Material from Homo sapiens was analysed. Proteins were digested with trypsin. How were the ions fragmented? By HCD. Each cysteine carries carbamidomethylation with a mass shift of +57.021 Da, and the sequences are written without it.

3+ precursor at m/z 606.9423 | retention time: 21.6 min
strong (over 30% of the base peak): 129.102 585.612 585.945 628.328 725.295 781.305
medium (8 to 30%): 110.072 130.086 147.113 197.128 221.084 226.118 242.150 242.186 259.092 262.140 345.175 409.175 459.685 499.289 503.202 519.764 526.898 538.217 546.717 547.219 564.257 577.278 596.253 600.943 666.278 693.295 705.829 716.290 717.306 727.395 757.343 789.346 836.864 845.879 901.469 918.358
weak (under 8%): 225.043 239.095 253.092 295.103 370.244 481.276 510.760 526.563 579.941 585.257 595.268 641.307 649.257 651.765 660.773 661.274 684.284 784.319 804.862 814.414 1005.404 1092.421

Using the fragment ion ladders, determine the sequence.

The precursor sits at m/z 606.9423 with charge 3+, so the neutral mass is 1817.805 Da.

We read the y series from the C-terminus, starting from water plus a proton (19.018):
y1 147.113: +128.095 = K
y2 262.140: +115.027 = D
y3 409.175: +147.035 = M(+15.99)
y4 538.217: +129.042 = E
y5 666.278: +128.061 = Q
y6 781.305: +115.027 = D
y7 918.358: +137.053 = H
y8 1005.404: +87.046 = S
y9 1092.421: +87.017 = S
Taking the last y ion from MH+ leaves 726.39 = residues left unassigned

b series, read from the N-terminus, beginning at a proton (1.007):
b? 242.150: +241.143 = a gap (could be L/I + Q, in either order)
b? 370.244: +128.094 = K
b? 499.289: +129.045 = E
b? 628.328: +129.039 = E
b? 727.395: +99.067 = V
b? 901.469: +174.074 = a mass that would fit S + S

Reading, N- to C-terminus: [241.143]KEEVSSHDQEM[+15.9949]DK (unresolved stretches are given as masses).

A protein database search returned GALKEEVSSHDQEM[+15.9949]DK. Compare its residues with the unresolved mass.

GAL accounts for the 241.143 gap (calc. 241.143).
Its calculated mass is 1817.810 Da, and the precursor gives 1817.805.

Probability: 0.99
Ions assigned: immonium H (110.072); y1-H2O (129.102); y1-NH3 (130.086); y1 (147.113); b3 (242.150); int LK (242.186); int HD (253.092); int EE (259.092); y2 (262.140); y3-CH4SO (345.175); b4 (370.244); y3 (409.175); y7^2 (459.685); b5-H2O (481.276); b5 (499.289); y8^2 (503.202); b10-H2O^2 (510.760); b10^2 (519.764); y13^3 (526.563); y13^3 isotope (526.898); y4 (538.217); y9^2 (546.717); y9^2 isotope (547.219); y14^3 (564.257); b11^2 (577.278); precursor-CH4SO^3 (585.612); precursor-CH4SO^3 isotope (585.945); y10^2 (596.253); precursor-H2O^3 (600.943); b6 (628.328); b12^2 (641.307); y5-NH3 (649.257); y11-H2O^2 (651.765); y11^2 (660.773); y11^2 isotope (661.274); y5 (666.278); y12-CH4SO^2 (693.295); b13^2 (705.829); y12-H2O^2 (716.290); y6-CH4SO (717.306); y12^2 (725.295); b7 (727.395); y13-CH4SO^2 (757.343); y6 (781.305); y13^2 (789.346); b15^2 (836.864); y14^2 (845.879); b9 (901.469); y7 (918.358); y8 (1005.404); y9 (1092.421)